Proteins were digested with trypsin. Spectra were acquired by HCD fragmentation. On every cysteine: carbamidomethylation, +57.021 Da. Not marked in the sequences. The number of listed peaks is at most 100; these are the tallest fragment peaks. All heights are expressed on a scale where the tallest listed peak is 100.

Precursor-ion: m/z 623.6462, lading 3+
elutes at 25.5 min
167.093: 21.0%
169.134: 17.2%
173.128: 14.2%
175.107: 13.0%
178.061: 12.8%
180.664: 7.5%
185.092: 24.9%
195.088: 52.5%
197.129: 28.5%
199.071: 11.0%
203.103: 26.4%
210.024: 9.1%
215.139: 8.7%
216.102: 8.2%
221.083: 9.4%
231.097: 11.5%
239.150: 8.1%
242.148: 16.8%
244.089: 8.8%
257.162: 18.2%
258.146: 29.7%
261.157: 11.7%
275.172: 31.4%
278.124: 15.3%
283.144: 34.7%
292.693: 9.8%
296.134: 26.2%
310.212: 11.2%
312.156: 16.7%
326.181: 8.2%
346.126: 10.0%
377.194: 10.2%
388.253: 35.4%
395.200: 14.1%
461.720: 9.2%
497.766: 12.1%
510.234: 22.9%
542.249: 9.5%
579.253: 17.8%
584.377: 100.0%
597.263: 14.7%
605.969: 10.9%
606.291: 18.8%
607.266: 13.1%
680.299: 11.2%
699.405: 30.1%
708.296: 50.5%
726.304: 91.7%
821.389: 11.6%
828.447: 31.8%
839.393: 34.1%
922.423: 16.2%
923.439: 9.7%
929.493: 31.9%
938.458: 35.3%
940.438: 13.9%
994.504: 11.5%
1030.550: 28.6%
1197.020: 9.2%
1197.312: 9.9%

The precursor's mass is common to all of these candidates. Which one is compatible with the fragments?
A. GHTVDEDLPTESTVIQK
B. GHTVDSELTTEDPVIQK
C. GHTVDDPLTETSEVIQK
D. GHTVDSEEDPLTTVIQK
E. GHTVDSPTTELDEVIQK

B fits best. Ion types: b and y; matched: 6 for A, 16 for B, 6 for C, 8 for D and 7 for E.

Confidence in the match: secure
Peak labels: y5 584.377, b7 726.304, b2 195.088, b7-H2O 708.296, y3 388.253, b8 839.393, y8 929.493, y7 828.447, y2 275.172, y6 699.405, y2-NH3 258.146, y9 1030.550, internal PV 197.129, internal TT 203.103, b3 296.134, internal TT-H2O 185.092, b5 510.234, a2 167.093, y2-H2O 257.162, b6-H2O 579.253, internal PV-CO 169.134, internal IQ 242.148, internal DPV 312.156, b9-H2O 922.423, b3-H2O 278.124, b6 597.263, b4 395.200, b9 940.438, internal TT-CO 175.107, b8-H2O 821.389, internal TE 231.097, internal PVI 310.212, b4-H2O 377.194, internal TED 346.126, y5²⁺ 292.693, b9-H2O²⁺ 461.720, internal LT 215.139